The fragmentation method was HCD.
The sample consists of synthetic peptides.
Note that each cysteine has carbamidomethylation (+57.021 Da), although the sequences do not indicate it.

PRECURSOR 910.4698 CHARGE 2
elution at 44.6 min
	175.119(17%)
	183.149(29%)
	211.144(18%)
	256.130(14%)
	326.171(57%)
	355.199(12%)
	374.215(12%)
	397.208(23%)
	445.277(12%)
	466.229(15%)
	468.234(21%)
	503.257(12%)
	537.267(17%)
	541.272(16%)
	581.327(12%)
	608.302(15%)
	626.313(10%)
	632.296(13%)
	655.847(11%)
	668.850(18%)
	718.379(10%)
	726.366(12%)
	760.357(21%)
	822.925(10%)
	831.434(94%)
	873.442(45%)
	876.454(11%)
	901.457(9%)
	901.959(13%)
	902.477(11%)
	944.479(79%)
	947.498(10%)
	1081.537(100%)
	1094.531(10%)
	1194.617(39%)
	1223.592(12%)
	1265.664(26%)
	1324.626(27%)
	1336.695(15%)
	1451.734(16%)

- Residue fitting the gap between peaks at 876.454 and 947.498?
  Subtraction gives 71.044, which matches the residue mass of alanine (A) (71.037).

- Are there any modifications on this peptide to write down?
  No, none.

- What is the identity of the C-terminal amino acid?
  Arginine, written R.

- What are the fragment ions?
  1081.537 y9
831.434 y15^2
944.479 y8
326.171 internal PLD
873.442 y7
1194.617 y10
183.149 internal PL-CO
1265.664 y11
397.208 internal APLD
760.357 y6
668.850 y12^2
211.144 internal PL
175.119 y1
537.267 b6-H2O
541.272 y9^2
1451.734 y13
1336.695 y12
466.229 b5-H2O
608.302 b7-H2O
256.130 b3
632.296 y5
901.959 p-NH3^2
581.327 internal PLDAAL
374.215 y3
503.257 y4
726.366 y13^2
876.454 b9
947.498 b10
822.925 y15-NH3^2
626.313 b7
901.457 p-H2O^2

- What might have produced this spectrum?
  - SAPLDAALHALQEEQAR [near certain]

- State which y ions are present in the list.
  y1, y3, y4, y5, y6, y7, y8, y9, y10, y11, y12, y13 and y15.

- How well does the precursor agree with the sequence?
  By calculation the m/z is 910.4685, which means an error of +1.4 ppm.

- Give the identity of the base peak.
  You are looking at y9 at m/z 1081.537, which corresponds to the last 9 residues (HALQEEQAR), charge 1+.

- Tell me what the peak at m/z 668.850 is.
  What appears at m/z 668.850 is y12^2, namely the last 12 residues (AALHALQEEQAR), charge 2+.